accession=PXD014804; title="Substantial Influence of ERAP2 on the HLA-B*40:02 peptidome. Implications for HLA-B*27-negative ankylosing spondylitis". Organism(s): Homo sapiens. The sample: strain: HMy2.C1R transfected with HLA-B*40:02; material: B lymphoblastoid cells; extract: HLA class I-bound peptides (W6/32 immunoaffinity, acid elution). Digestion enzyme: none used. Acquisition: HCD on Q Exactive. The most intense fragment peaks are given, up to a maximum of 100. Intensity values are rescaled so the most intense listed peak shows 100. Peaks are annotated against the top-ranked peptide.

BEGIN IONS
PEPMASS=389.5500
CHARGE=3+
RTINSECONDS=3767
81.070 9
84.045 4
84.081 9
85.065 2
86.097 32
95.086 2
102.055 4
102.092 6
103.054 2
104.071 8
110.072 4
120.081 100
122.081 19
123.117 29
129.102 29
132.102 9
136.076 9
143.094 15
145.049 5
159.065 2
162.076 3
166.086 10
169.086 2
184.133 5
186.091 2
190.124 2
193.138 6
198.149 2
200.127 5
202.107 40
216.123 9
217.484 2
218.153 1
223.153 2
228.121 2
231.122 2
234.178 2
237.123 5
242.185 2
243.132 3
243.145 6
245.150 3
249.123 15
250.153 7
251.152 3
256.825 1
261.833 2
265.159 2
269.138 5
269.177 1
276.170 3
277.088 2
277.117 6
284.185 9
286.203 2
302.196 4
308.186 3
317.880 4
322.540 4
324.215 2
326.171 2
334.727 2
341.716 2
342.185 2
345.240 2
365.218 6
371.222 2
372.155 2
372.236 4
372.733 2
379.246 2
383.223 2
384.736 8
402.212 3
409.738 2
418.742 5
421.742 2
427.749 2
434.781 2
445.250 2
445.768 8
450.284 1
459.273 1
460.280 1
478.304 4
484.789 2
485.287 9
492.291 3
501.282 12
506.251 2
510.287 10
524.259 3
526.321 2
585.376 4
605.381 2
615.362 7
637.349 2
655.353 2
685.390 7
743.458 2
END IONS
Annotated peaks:
* 166.086 = y1 +F
* 237.123 = y2 +A
* 365.218 = y3 +K
* 478.304 = y4 +I
* 615.362 = y5 +H
* 308.186 = y5++
* 743.458 = y6 +K
* 372.236 = y6++
* 445.768 = y7++ +F
* 510.287 = y8++ +E
* 277.117 = b2 +FE
* 501.282 = b8++
* 249.123 = a2
* 379.246 = int(KHI)
* 450.284 = int(HIKA)
* 84.045 = imm(E-H2O)
* 84.081 = imm(K-NH3)
* 86.097 = imm(L/I)
* 102.055 = imm(E)
* 110.072 = imm(H)
* 120.081 = imm(F)
Proposed peptides:
1) FEFKHIKAF | secure, 99%
Monoisotopic mass: 1165.6284 Da
Error: -0.2 ppm
Share of listed intensity explained: 39%
Cleavages seen: 8 of 8
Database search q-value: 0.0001
From protein: Integrator complex subunit 11 (INTS11, Q5TA45)
Location: 300-308
Precursor neutral mass: 1165.628 Da
Order not fixed by the main ion series: none